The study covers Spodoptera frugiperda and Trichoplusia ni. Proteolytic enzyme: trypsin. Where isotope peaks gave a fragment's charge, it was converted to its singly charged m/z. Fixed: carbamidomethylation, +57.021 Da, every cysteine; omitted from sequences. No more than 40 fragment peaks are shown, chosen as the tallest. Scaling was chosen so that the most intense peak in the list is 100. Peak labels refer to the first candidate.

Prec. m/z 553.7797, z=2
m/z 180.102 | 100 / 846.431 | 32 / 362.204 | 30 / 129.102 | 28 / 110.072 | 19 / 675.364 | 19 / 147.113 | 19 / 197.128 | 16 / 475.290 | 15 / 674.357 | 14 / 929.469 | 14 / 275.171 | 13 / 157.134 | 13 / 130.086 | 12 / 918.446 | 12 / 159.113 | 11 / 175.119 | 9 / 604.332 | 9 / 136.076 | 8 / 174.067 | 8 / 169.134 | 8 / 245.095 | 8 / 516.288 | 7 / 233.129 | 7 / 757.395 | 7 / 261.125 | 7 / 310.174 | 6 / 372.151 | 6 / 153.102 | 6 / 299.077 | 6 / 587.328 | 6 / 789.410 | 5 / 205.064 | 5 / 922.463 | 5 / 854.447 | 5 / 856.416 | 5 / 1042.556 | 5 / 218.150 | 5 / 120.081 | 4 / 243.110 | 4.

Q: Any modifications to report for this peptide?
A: Yes. To report: oxidation on M2.

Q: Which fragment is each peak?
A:
y1-H2O 129.102
y1-NH3 130.086
y1 147.113
b2-CH4SO 197.128
y2 218.150
a2 233.129
int(GNA) 243.110
b2 261.125
y3 275.171
y4 362.204
int(GNAE) 372.151
y5 475.290
y6 604.332
y7 675.364
y8 789.410
y9 846.431
y10-CH4SO 929.469

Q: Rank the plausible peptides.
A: LM[+15.9949]GNAEISGAK - 0.99

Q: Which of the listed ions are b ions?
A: b2.

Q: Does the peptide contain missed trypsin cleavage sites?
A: Missed cleavages: none.

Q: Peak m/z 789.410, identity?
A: mz=789.410; ion=y8; description=the last 8 residues (NAEISGAK), charge 1+